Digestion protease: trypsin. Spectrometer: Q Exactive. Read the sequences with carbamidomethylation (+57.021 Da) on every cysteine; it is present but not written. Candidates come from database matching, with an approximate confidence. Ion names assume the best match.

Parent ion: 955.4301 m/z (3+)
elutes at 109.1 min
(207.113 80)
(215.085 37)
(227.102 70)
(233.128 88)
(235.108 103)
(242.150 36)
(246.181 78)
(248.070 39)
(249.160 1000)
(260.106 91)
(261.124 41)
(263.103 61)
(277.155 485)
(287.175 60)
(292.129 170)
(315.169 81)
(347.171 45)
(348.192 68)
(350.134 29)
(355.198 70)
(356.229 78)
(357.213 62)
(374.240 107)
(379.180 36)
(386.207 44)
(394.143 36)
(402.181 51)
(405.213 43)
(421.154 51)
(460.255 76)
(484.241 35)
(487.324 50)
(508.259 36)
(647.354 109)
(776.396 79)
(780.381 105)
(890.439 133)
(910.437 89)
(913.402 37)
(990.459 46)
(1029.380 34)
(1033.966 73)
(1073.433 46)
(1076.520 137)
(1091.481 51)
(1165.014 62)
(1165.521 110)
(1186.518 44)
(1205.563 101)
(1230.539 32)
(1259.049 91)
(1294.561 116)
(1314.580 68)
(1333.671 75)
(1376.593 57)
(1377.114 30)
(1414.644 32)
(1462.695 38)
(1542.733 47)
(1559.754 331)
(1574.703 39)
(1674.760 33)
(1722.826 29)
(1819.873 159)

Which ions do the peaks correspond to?
246.18: y2 | 374.24: y3 | 487.32: y4 | 647.35: y5 | 776.40: y6 | 890.44: y7 | 1076.52: y8 | 1205.56: y9 | 1462.70: y11 | 1559.75: y12 | 780.38: y12 2+ | 1722.83: y13 | 1819.87: y14 | 910.44: y14 2+ | 990.46: y15 2+ | 1033.97: y16 2+ | 1091.48: y17 2+ | 1165.01: y18 2+ | 1230.54: y19 2+ | 1259.05: y20 2+ | 1294.56: y21 2+ | 277.16: b2 | 348.19: b3 | 405.21: b4 | 356.23: y3-H2O | 357.21: y3-NH3 | 1542.73: y12-NH3 | 249.16: a2 | 207.11: int. YA-CO | 227.10: int. PE | 233.13: int. PY-CO | 235.11: int. YA | 242.15: int. LQ | 248.07: int. SC | 260.11: int. AGM | 261.12: int. PY | 263.10: int. FD | 292.13: int. YAG | 350.13: int. FDS | 355.20: int. PEK | 394.14: int. MFD | 402.18: int. CLQ | 421.15: int. CPY | 484.24: int. PEKE | 1165.52: y18 2+ isotope

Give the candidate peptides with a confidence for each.
- IYAGMFDSCPYPEKEWNECLQVK - 0.99

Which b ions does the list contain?
b2, b3 and b4.